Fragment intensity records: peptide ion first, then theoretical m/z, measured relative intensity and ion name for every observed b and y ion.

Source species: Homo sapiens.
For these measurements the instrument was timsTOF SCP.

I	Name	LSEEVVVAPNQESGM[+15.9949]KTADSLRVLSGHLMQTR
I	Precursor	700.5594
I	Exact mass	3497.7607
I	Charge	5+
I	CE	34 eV
m/z       rel. int. assignment
=============================
201.123   57        b2
276.167   54        y2
330.166   7         b3
393.208   27        y6 2+
404.225   12        y3
459.209   57        b4
535.266   100       y4
558.277   59        b5
648.350   31        y5
649.362   53        y11 2+
657.345   43        b6
749.420   63        y13 2+
785.409   24        y6
827.451   22        b8
842.430   15        y7
842.452   50        y15 2+
892.975   41        y16 2+
929.462   28        y8
1042.546  14        y9
1059.051  17        y19 2+
1102.567  15        y20 2+

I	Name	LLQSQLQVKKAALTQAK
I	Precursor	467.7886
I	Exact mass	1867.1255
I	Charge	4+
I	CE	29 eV
m/z       rel. int. assignment
=============================
346.208   30        y3
355.234   11        b3
415.758   38        y8 2+
442.266   26        b4
447.256   49        y4
479.806   100       y9 2+
560.340   49        y5
570.325   24        b5
593.369   34        y11 2+
631.377   26        y6
649.911   23        y12 2+
683.409   21        b6
702.414   60        y7
757.457   29        y14 2+
830.509   49        y8
958.604   5         y9

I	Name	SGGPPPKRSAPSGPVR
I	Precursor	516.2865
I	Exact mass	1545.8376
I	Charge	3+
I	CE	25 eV
m/z       rel. int. assignment
=============================
299.135   48        b4
306.677   90        y6 2+
396.188   23        b5
428.262   68        y4
463.762   37        y9 2+
468.257   90        b10 2+
515.294   99        y5
516.783   88        b11 2+
576.336   100       y11 2+
612.346   51        y6
624.862   90        y12 2+
673.389   52        y13 2+
686.870   45        b15 2+
935.506   36        b10

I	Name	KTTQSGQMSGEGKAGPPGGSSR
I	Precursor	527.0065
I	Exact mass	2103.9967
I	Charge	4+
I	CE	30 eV
m/z       rel. int. assignment
=============================
329.169   42        y7 2+
331.198   44        b3
349.183   41        y3
357.680   56        y8 2+
406.204   34        y4
457.246   40        y10 2+
459.256   16        b4
463.226   32        y5
485.757   34        y11 2+
546.288   38        b5
550.278   53        y12 2+
560.279   52        y6
578.789   57        y13 2+
603.310   21        b6
622.305   36        y14 2+
657.331   100       y7
660.814   32        b13 2+
687.825   39        y15 2+
696.333   16        b14 2+
714.353   53        y8
731.368   34        b7
785.390   27        y9
862.409   34        b8
913.485   43        y10
970.506   39        y11

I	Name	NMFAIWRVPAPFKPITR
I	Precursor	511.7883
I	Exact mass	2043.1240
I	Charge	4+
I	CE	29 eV
m/z       rel. int. assignment
=============================
243.655   59        y4 2+
246.091   15        b2
276.167   27        y2
381.237   32        y6 2+
389.251   34        y3
429.763   52        y7 2+
460.234   48        b7 2+
464.196   37        b4
465.282   54        y8 2+
486.303   100       y4
614.398   42        y5
734.433   41        y12 2+
761.467   34        y6
790.975   28        y13 2+
826.493   37        y14 2+
858.520   19        y7
929.557   6         y8
1018.529  7         b8
1026.609  25        y9

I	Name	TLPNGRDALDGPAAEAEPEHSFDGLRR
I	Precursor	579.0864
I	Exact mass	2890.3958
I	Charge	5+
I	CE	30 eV
m/z       rel. int. assignment
=============================
320.182   93        b6 2+
413.214   59        b8 2+
426.235   100       b4
444.304   69        y3
494.260   81        y8 2+
558.781   85        y9 2+
607.307   84        y10 2+
671.829   96        y11 2+
707.347   89        y12 2+
763.421   47        y6
771.868   52        y13 2+
807.387   26        y14 2+
842.906   64        y15 2+

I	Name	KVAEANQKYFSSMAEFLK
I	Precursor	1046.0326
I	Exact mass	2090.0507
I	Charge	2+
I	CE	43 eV
m/z       rel. int. assignment
=============================
407.265   70        y3
428.250   78        b4
499.287   100       b5
536.308   73        y4
607.345   86        y5
613.330   43        b6
869.484   30        b8
1059.518  52        y9

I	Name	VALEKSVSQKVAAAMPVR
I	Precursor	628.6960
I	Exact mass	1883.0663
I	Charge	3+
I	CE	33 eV
m/z       rel. int. assignment
=============================
284.197   38        b3
371.240   38        y3
413.239   23        b4
471.766   33        b9 2+
471.781   32        y9 2+
502.281   11        y4
535.811   34        y10 2+
535.814   39        b10 2+
573.318   72        y5
579.327   58        y11 2+
585.348   55        b11 2+
620.867   27        b12 2+
628.366   25        b6
644.355   42        y6
672.377   47        y13 2+
715.392   100       y7
727.435   31        b7
736.424   12        y14 2+
757.424   13        b15 2+
800.946   31        y15 2+
814.460   67        y8
814.467   29        b8
857.488   31        y16 2+
942.525   12        b9
942.555   39        y9
1070.620  15        b10
1157.646  5         y11

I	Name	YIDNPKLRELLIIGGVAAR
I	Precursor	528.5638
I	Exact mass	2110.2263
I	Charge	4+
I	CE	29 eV
m/z       rel. int. assignment
=============================
246.156   16        y2
277.155   26        b2
317.193   29        y3
392.182   20        b3
416.262   22        y4
473.283   16        y5
500.782   24        b8 2+
506.225   26        b4
530.305   100       y6
565.304   4         b9 2+
603.277   17        b5
621.846   24        b10 2+
643.389   15        y7
678.388   21        b11 2+
734.930   9         b12 2+
918.047   41        y17 2+